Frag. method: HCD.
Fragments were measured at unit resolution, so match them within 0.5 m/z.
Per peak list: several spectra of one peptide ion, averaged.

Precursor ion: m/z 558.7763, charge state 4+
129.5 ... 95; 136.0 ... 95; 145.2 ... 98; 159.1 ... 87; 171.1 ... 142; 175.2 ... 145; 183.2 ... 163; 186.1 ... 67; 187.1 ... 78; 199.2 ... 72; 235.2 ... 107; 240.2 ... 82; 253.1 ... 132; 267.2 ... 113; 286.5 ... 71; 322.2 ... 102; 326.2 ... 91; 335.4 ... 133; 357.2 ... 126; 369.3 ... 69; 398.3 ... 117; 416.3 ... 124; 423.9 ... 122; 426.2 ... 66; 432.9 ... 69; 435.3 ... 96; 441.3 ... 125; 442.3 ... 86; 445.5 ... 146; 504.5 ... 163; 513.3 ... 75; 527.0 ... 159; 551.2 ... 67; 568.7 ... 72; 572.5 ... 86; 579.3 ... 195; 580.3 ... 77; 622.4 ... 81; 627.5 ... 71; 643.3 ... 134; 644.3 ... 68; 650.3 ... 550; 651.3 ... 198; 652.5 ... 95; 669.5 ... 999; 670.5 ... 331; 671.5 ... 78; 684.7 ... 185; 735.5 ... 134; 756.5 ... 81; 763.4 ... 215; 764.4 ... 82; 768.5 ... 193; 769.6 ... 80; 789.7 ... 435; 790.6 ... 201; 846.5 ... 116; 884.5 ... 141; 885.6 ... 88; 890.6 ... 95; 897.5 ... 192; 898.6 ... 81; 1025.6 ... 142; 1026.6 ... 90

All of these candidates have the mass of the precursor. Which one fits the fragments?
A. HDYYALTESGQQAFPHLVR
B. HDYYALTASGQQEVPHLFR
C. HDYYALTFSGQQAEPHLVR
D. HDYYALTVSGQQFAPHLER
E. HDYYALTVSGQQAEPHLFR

Choice B (HDYYALTASGQQEVPHLFR). How many b and y ions match? 10 for A, 19 for B, 9 for C, 14 for D and 17 for E.

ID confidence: 0.99
Assigned peaks: {"y5": 669.5, "b5": 650.3, "y5 M+1": 670.5, "b6": 763.4, "b5 M+1": 651.3, "b4": 579.3, "y6": 768.5, "y7": 897.5, "y1": 175.2, "y8": 1025.6, "y13²⁺": 735.5, "y5²⁺": 335.4, "b2": 253.1, "b3": 416.3, "b7-H2O": 846.5, "b2-H2O": 235.2, "y2": 322.2, "y3": 435.3, "b16-H2O²⁺": 890.6, "y8 M+1": 1026.6, "y4": 572.5, "b6 M+1": 764.4, "y7 M+1": 898.6, "y6 M+1": 769.6, "b4 M+1": 580.3, "y8²⁺": 513.3, "b7²⁺": 432.9, "a4": 551.2}